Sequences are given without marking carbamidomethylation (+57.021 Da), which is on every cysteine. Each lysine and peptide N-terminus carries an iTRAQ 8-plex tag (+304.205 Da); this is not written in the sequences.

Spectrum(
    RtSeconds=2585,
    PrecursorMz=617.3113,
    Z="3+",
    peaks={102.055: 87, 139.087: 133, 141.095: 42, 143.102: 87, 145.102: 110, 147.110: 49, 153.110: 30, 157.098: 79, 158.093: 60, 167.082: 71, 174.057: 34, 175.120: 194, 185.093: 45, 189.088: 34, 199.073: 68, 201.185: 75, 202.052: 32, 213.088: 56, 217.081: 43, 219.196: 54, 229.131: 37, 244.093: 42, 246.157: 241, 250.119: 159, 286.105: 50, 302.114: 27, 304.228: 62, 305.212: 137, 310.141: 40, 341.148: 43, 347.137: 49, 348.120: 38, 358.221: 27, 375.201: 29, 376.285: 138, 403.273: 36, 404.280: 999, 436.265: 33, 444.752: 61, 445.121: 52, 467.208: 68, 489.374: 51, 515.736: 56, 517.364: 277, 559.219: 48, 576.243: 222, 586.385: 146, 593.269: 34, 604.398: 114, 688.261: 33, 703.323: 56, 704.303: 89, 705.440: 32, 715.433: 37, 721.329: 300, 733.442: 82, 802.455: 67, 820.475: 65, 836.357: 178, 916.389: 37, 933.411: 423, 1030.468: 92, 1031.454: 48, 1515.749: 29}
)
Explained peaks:
175.120 y1
246.157 y2
375.201 y3
593.269 y4
721.329 y5
836.357 y6
933.411 y7
467.208 y7²⁺
1030.468 y8
515.736 y8²⁺
404.280 b1
517.364 b2
604.398 b3
733.442 b4
820.475 b5
158.093 y1-NH3
229.131 y2-NH3
576.243 y4-NH3
703.323 y5-H2O
704.303 y5-NH3
916.389 y7-NH3
586.385 b3-H2O
715.433 b4-H2O
376.285 a1
489.374 a2
705.440 a4
157.098 SP-CO internal
167.082 SP-H2O internal
185.093 SP internal
189.088 SE-CO internal
199.073 SE-H2O internal
213.088 PD internal
217.081 SE internal
244.093 DQ internal
310.141 PPD internal
341.148 PDQ internal
347.137 QW[Dioxidation] internal
348.120 W[Dioxidation]E internal
559.219 PDQW[Dioxidation] internal
688.261 PDQW[Dioxidation]E internal
102.055 imm E
305.212 intact tag
Matches:
#1 VISESPPDQW[Dioxidation]EAR, 0.90
Share of listed intensity explained: 79% | Measured neutral mass: 1848.912 Da | Order not shown by the fragments: none

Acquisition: Organism: Rattus rattus. The sample: material: INS-1E insulinoma cells; strain: INS-1E. Digest: trypsin. The peptide ions were fragmented by HCD; the mass spectrometer was LTQ Orbitrap Velos.